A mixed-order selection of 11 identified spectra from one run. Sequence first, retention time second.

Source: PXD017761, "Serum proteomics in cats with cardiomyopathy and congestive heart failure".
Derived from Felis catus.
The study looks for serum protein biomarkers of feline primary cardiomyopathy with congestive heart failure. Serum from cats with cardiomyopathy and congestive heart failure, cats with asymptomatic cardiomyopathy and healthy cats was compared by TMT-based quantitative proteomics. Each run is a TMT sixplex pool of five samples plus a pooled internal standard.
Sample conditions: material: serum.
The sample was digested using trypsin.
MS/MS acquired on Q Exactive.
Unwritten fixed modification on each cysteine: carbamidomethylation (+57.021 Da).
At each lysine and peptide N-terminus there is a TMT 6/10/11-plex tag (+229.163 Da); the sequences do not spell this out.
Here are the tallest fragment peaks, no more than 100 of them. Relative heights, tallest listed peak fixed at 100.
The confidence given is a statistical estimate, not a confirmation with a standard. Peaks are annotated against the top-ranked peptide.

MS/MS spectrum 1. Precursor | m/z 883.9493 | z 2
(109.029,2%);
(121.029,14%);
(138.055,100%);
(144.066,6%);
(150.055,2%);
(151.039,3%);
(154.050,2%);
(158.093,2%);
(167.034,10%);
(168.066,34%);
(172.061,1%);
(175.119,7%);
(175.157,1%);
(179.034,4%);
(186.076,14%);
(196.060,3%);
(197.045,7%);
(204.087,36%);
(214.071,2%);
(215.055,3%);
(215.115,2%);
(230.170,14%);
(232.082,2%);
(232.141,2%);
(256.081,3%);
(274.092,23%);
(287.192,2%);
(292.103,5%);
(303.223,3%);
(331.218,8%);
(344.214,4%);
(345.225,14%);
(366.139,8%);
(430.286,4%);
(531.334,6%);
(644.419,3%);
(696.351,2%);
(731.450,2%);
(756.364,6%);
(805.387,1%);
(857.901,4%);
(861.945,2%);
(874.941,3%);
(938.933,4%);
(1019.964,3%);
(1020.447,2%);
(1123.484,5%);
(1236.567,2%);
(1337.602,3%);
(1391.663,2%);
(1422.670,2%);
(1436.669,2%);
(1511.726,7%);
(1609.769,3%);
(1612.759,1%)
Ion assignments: 175.119 [y1]; 232.141 [y2]; 345.225 [y3]; 805.387 [y8]; 1123.484 [y11]; 1236.567 [y12]; 1337.602 [y13]; 1436.669 [y14]; 331.218 [b1]; 430.286 [b2]; 531.334 [b3]; 644.419 [b4]; 731.450 [b5]; 1422.670 [b12]; 158.093 [y1-17]; 215.115 [y2-17]; 303.223 [a1]; 874.941 [precursor-18^2]; 230.170 [cleaved tag]
Leading candidate: TVTISCAGSSNDIGR (confident)
RT: 59.3 min

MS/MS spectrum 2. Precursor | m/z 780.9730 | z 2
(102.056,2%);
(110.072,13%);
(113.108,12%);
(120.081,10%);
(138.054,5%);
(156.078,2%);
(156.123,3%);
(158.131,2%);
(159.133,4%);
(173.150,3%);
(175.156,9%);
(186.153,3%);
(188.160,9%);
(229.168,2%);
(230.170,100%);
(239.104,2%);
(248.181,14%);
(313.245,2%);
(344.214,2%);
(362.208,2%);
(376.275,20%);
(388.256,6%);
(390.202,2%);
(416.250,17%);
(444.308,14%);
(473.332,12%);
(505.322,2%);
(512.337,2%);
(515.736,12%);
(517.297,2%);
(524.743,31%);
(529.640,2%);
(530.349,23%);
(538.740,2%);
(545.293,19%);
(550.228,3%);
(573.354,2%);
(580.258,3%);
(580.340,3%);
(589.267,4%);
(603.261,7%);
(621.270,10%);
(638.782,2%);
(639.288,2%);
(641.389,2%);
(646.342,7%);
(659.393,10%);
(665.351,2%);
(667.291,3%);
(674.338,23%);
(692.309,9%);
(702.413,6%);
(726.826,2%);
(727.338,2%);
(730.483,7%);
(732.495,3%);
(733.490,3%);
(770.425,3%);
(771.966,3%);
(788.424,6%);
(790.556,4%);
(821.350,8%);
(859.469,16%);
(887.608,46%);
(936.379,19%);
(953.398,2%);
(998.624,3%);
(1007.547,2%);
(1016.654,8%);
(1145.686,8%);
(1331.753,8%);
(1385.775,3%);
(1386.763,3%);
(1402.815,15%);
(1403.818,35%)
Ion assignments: 376.275 [y1]; 790.556 [y3]; 887.608 [y4]; 444.308 [y4^2]; 1016.654 [y5]; 1145.686 [y6]; 573.354 [y6^2]; 416.250 [b1]; 545.293 [b2]; 674.338 [b3]; 388.256 [a1]; 517.297 [a2]; 646.342 [a3]; 771.966 [precursor-18^2]; 512.337 [internal PGK]; 102.056 [immonium E]; 230.170 [cleaved tag]
Leading candidate: WEEPGKK (probable)
RT: 56.9 min

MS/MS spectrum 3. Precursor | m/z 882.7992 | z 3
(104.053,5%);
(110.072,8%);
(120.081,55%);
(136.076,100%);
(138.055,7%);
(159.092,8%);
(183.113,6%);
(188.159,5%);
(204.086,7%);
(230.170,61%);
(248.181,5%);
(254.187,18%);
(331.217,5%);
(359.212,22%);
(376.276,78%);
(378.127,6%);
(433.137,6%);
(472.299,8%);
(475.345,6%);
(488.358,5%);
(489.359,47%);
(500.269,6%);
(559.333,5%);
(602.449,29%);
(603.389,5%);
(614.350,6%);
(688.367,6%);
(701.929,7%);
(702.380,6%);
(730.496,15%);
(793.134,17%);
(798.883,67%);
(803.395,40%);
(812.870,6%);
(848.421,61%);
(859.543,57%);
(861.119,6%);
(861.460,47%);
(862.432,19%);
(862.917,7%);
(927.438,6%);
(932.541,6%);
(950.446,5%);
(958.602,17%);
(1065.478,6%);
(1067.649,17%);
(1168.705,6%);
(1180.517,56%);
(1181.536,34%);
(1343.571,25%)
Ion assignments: 376.276 [y1]; 489.359 [y2]; 602.449 [y3]; 730.496 [y4]; 859.543 [y5]; 958.602 [y6]; 359.212 [b1]; 472.299 [b2]; 559.333 [b3]; 688.367 [b4]; 803.395 [b5]; 1065.478 [b7]; 1180.517 [b8]; 1343.571 [b9]; 331.217 [a1]; 861.460 [precursor-64^3]; 378.127 [internal DFD]; 104.053 [immonium M]; 120.081 [immonium F]; 136.076 [immonium Y]; 230.170 [cleaved tag]
Leading candidate: ELSEDFDDYVM[Oxidation]VVEQIIK (probable)
RT: 111.3 min

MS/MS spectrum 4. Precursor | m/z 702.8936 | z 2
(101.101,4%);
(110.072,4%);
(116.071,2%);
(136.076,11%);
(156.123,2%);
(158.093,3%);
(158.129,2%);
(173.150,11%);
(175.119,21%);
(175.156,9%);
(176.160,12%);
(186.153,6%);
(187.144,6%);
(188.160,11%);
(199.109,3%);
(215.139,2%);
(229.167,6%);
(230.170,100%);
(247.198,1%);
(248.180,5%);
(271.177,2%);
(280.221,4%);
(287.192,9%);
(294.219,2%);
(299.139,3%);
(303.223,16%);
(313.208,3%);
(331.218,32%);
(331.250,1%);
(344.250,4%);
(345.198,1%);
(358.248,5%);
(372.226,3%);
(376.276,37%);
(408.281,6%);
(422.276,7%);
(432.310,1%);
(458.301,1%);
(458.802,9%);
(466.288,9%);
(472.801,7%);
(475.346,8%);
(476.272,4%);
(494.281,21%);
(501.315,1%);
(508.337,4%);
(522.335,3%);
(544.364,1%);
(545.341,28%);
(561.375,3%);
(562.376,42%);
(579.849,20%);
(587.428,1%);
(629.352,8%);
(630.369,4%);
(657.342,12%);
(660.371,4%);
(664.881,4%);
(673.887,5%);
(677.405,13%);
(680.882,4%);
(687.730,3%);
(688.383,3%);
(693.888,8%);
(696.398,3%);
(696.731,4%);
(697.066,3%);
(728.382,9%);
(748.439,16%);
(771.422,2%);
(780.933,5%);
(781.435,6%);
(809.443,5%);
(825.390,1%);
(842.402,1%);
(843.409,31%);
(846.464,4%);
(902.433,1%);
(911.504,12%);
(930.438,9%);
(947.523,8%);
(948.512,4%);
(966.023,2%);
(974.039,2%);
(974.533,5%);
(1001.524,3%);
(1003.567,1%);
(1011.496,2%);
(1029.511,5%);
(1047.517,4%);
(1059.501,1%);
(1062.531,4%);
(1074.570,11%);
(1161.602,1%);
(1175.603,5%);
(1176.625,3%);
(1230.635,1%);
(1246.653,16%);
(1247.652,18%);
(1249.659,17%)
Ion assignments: 376.276 [y1]; 475.346 [y2]; 562.376 [y3]; 677.405 [y4]; 748.439 [y5]; 911.504 [y6]; 1074.570 [y7]; 331.218 [b1]; 494.281 [b2]; 657.342 [b3]; 728.382 [b4]; 843.409 [b5]; 930.438 [b6]; 1029.511 [b7]; 544.364 [y3-18]; 660.371 [y4-17]; 476.272 [b2-18]; 1011.496 [b7-18]; 303.223 [a1]; 466.288 [a2]; 629.352 [a3]; 693.888 [precursor-18^2]; 136.076 [immonium Y]; 230.170 [cleaved tag]
Leading candidate: TYYADSVK (confident)
RT: 59.9 min

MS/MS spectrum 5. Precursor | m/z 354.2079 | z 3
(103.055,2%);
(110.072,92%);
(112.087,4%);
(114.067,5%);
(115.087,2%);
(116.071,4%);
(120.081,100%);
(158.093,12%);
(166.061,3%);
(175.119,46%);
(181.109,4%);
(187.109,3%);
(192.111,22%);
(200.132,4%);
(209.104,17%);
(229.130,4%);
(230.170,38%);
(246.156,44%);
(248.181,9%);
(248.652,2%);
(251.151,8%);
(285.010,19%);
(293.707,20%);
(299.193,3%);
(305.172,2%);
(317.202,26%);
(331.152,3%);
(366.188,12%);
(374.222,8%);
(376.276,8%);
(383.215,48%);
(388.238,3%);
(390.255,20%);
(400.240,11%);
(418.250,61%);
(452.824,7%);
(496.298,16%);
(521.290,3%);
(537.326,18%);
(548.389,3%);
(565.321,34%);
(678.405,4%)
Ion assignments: 175.119 [y1]; 246.156 [y2]; 383.215 [y3]; 192.111 [y3^2]; 496.298 [y4]; 248.652 [y4^2]; 317.202 [b1]; 418.250 [b2]; 565.321 [b3]; 678.405 [b4]; 158.093 [y1-17]; 229.130 [y2-17]; 366.188 [y3-17]; 400.240 [b2-18]; 390.255 [a2]; 537.326 [a3]; 181.109 [internal HA-28]; 209.104 [internal HA]; 251.151 [internal LH]; 110.072 [immonium H]; 112.087 [immonium R-17]; 120.081 [immonium F]; 230.170 [cleaved tag]
Leading candidate: STFLHAR (confident)
RT: 48.7 min

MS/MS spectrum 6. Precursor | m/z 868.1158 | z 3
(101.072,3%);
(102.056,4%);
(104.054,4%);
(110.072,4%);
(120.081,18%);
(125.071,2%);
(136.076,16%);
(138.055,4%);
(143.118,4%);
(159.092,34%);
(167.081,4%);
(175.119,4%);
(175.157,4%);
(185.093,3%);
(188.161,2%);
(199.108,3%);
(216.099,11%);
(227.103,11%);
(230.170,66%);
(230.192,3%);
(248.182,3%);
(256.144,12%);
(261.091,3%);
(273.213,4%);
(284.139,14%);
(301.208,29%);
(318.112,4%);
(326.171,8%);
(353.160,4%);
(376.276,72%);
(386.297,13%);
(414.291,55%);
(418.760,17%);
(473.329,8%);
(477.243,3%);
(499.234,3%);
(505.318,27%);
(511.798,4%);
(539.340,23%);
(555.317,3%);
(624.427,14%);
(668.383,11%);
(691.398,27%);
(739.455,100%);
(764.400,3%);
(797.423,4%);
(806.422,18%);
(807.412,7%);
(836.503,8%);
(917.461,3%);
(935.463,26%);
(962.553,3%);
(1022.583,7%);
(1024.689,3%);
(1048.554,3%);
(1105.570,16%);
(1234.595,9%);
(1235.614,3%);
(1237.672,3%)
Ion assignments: 376.276 [y1]; 505.318 [y2]; 691.398 [y3]; 806.422 [y4]; 935.463 [y5]; 1048.554 [y6]; 1105.570 [y7]; 1234.595 [y8]; 301.208 [b1]; 414.291 [b2]; 624.427 [b4]; 739.455 [b5]; 836.503 [b6]; 1022.583 [b7]; 1237.672 [b9]; 917.461 [y5-18]; 273.213 [a1]; 386.297 [a2]; 216.099 [internal SQ]; 256.144 [internal PW-28]; 261.091 [internal ME]; 284.139 [internal PW]; 318.112 [internal MEG]; 326.171 [internal PLD]; 101.072 [immonium Q]; 102.056 [immonium E]; 104.054 [immonium M]; 159.092 [immonium W]; 230.170 [cleaved tag]
Leading candidate: AIPLDPWSQMEGIEDWEK (confident)
RT: 106.0 min

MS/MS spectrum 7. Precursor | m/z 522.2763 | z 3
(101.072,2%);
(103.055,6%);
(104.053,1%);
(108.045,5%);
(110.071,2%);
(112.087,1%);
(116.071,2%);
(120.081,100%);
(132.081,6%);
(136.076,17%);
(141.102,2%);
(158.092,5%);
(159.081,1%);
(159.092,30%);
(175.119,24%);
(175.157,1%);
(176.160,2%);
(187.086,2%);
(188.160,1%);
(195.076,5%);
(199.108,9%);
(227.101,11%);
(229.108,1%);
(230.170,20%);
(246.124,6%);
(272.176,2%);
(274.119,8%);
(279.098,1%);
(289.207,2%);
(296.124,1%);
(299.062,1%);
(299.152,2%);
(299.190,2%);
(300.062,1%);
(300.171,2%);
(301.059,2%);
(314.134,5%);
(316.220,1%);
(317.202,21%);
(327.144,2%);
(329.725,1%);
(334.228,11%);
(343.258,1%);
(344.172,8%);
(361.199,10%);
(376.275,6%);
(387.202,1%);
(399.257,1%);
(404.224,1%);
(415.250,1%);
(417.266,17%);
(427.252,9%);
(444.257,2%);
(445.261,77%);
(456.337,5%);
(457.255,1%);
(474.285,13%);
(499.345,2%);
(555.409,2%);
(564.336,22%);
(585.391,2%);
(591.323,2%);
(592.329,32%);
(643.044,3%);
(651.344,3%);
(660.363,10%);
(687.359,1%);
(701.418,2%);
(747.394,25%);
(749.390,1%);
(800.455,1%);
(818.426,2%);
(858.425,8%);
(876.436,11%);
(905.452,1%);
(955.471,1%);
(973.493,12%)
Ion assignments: 175.119 [y1]; 361.199 [y2]; 474.285 [y3]; 660.363 [y4]; 747.394 [y5]; 876.436 [y6]; 973.493 [y7]; 317.202 [b1]; 445.261 [b2]; 592.329 [b3]; 818.426 [b5]; 905.452 [b6]; 158.092 [y1-17]; 344.172 [y2-17]; 457.255 [y3-17]; 858.425 [y6-18]; 955.471 [y7-18]; 427.252 [b2-18]; 289.207 [a1]; 417.266 [a2]; 564.336 [a3]; 199.108 [internal PE-28]; 227.101 [internal PE]; 246.124 [internal SW-28]; 272.176 [internal WL-28]; 274.119 [internal SW]; 296.124 [internal PES-18]; 300.171 [internal WL]; 314.134 [internal PES]; 387.202 [internal SWL]; 101.072 [immonium Q]; 112.087 [immonium R-17]; 120.081 [immonium F]; 159.092 [immonium W]; 230.170 [cleaved tag]
Leading candidate: SQFPESWLWR (confident)
RT: 90.1 min

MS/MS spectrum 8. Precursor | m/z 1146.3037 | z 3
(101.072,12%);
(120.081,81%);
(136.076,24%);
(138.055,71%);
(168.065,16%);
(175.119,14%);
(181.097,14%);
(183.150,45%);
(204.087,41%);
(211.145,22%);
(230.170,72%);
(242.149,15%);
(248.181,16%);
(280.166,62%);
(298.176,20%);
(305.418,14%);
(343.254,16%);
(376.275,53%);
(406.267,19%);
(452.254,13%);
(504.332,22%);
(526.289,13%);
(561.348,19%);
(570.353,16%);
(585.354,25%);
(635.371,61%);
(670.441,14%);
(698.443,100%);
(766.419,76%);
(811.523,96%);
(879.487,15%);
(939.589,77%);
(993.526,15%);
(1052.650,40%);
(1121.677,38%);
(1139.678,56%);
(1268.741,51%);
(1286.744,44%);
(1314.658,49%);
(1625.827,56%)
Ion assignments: 376.275 [y1]; 504.332 [y2]; 635.371 [y3]; 766.419 [y4]; 879.487 [y5]; 993.526 [y6]; 1314.658 [y9]; 1625.827 [y12]; 343.254 [b1]; 585.354 [b4]; 698.443 [b5]; 811.523 [b6]; 939.589 [b7]; 1052.650 [b8]; 1139.678 [b9]; 1286.744 [b10]; 1121.677 [b9-18]; 1268.741 [b10-18]; 670.441 [a5]; 183.150 [internal PL-28]; 211.145 [internal PL]; 242.149 [internal IQ]; 280.166 [internal PLS-18]; 298.176 [internal PLS]; 526.289 [internal PLSVE]; 101.072 [immonium Q]; 120.081 [immonium F]; 136.076 [immonium Y]; 230.170 [cleaved tag]
Leading candidate: LQGGLIQLSFPLSVEPTLGTYNIMMQK (confident)
RT: 115.0 min

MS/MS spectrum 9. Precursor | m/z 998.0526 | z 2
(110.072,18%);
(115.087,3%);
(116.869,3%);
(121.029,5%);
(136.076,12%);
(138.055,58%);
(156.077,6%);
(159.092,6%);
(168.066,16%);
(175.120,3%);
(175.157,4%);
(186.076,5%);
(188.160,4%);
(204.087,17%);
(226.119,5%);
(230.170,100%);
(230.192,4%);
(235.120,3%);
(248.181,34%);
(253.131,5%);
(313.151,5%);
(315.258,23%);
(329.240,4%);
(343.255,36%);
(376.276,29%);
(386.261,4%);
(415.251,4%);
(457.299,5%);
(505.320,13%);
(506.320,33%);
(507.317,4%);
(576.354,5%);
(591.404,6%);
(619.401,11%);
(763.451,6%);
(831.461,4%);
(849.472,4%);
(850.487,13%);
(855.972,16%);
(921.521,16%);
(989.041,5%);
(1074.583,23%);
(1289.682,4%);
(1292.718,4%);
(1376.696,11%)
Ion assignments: 376.276 [y1]; 505.320 [y2]; 576.354 [y3]; 849.472 [y5]; 1074.583 [y7]; 1289.682 [y10]; 1376.696 [y11]; 343.255 [b1]; 506.320 [b2]; 619.401 [b3]; 763.451 [b5]; 850.487 [b6]; 921.521 [b7]; 831.461 [y5-18]; 315.258 [a1]; 591.404 [a3]; 989.041 [precursor-18^2]; 226.119 [internal PQ]; 313.151 [internal PQS]; 136.076 [immonium Y]; 159.092 [immonium W]; 230.170 [cleaved tag]
Leading candidate: IYISGSAPQSWAEK (confident)
RT: 79.4 min

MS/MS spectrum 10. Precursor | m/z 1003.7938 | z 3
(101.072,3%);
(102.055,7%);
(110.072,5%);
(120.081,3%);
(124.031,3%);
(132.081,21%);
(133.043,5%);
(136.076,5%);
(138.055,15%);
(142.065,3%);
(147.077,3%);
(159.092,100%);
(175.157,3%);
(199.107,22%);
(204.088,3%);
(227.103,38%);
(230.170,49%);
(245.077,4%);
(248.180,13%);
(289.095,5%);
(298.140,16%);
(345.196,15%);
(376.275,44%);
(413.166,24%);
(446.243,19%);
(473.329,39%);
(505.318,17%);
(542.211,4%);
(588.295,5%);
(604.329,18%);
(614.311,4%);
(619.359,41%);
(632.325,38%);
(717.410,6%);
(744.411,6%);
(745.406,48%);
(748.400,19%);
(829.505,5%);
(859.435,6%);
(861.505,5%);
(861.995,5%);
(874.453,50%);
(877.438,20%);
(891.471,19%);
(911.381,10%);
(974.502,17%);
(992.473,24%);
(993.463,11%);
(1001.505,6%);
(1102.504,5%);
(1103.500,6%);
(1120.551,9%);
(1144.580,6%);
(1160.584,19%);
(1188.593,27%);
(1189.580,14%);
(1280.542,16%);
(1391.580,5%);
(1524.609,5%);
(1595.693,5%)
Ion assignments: 376.275 [y1]; 505.318 [y2]; 619.359 [y3]; 748.400 [y4]; 877.438 [y5]; 992.473 [y6]; 1280.542 [y8]; 1524.609 [y10]; 911.381 [y13^2]; 345.196 [b1]; 446.243 [b2]; 632.325 [b3]; 745.406 [b4]; 874.453 [b5]; 1188.593 [b7]; 859.435 [y5-18]; 1102.504 [y7-18]; 1103.500 [y7-17]; 1391.580 [y9-18]; 614.311 [b3-18]; 604.329 [a3]; 717.410 [a4]; 1160.584 [a7]; 199.107 [internal PE-28]; 227.103 [internal PE]; 245.077 [internal DE]; 289.095 [internal CQ]; 298.140 [internal PEA]; 413.166 [internal PEAD]; 542.211 [internal PEADE]; 101.072 [immonium Q]; 102.055 [immonium E]; 133.043 [immonium C(cam)]; 159.092 [immonium W]; 230.170 [cleaved tag]
Leading candidate: DTWLEQWPEADECQDEENEK (probable)
RT: 86.7 min

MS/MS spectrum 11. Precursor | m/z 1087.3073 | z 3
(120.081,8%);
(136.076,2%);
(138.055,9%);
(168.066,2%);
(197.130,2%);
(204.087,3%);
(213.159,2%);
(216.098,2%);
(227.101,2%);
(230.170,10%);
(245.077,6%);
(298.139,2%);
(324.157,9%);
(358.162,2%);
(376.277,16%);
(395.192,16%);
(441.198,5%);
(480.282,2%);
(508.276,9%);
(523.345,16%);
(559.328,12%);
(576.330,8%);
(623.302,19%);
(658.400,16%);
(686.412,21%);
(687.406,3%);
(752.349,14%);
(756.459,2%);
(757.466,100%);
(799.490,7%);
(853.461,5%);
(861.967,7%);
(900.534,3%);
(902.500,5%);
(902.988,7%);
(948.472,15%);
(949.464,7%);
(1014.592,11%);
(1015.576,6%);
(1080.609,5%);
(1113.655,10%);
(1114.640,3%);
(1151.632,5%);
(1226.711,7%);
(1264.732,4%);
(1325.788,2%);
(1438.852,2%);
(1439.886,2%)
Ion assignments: 376.277 [y1]; 523.345 [y2]; 686.412 [y3]; 799.490 [y4]; 900.534 [y5]; 1014.592 [y6]; 1113.655 [y7]; 1226.711 [y8]; 1325.788 [y9]; 559.328 [b3]; 658.400 [b4]; 757.466 [b5]; 1080.609 [b8]; 1151.632 [b9]; 1264.732 [b10]; 197.130 [internal VP]; 213.159 [internal VL]; 216.098 [internal NT]; 227.101 [internal PE]; 245.077 [internal DE]; 298.139 [internal PEA]; 324.157 [internal PPE]; 358.162 [internal IDE]; 395.192 [internal PPEA]; 508.276 [internal PPEAI]; 623.302 [internal PPEAID]; 120.081 [immonium F]; 136.076 [immonium Y]; 230.170 [cleaved tag]
Leading candidate: ITDVVPPEAIDELTVLVLVNTIYFK (probable)
RT: 140.3 min